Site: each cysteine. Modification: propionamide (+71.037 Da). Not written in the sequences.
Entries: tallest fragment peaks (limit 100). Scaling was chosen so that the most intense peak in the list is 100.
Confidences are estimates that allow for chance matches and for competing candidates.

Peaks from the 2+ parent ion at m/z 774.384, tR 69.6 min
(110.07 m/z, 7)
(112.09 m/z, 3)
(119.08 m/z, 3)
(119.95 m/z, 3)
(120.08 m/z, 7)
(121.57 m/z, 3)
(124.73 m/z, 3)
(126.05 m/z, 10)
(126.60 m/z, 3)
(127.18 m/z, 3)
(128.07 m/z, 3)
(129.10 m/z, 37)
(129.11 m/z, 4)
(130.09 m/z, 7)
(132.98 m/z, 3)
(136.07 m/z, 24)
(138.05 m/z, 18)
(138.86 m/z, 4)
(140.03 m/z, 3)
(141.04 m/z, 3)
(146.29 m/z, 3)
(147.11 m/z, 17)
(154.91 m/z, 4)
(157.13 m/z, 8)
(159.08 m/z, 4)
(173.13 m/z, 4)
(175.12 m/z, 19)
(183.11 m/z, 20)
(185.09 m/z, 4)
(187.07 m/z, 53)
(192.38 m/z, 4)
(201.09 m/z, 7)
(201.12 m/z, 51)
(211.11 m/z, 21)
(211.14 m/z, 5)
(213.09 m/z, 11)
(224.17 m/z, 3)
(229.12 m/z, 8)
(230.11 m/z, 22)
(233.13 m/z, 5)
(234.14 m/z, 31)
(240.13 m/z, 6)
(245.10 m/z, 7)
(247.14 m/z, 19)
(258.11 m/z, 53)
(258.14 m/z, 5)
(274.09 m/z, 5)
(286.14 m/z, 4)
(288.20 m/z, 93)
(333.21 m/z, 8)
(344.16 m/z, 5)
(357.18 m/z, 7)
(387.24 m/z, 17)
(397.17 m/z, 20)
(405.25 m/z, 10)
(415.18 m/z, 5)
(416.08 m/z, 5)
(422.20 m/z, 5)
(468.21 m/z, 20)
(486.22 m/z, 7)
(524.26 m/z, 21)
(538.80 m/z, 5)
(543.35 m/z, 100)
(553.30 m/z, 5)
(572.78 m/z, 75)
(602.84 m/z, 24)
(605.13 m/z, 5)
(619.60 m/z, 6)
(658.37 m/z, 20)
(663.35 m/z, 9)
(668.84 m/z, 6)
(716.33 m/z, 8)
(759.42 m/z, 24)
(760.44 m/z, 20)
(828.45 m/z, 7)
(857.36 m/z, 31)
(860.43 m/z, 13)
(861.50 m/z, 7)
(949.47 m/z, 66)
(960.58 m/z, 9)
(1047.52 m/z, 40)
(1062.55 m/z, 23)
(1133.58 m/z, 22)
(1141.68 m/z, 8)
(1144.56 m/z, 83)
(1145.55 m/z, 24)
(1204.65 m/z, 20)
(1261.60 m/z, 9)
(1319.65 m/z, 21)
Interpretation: no peptide assigned
Measured neutral mass: 1546.753 Da

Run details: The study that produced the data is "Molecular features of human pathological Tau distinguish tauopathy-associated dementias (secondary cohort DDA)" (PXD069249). Taxonomy: Homo sapiens. Pathological Tau was isolated from post-mortem brain tissue of people with different tauopathies to find disease-specific molecular features. This subset compares progressive supranuclear palsy, corticobasal degeneration and Pick's disease in one brain region (Brodmann area 39). Digest: trypsin. Fragmentation: HCD; instrument: Q Exactive HF.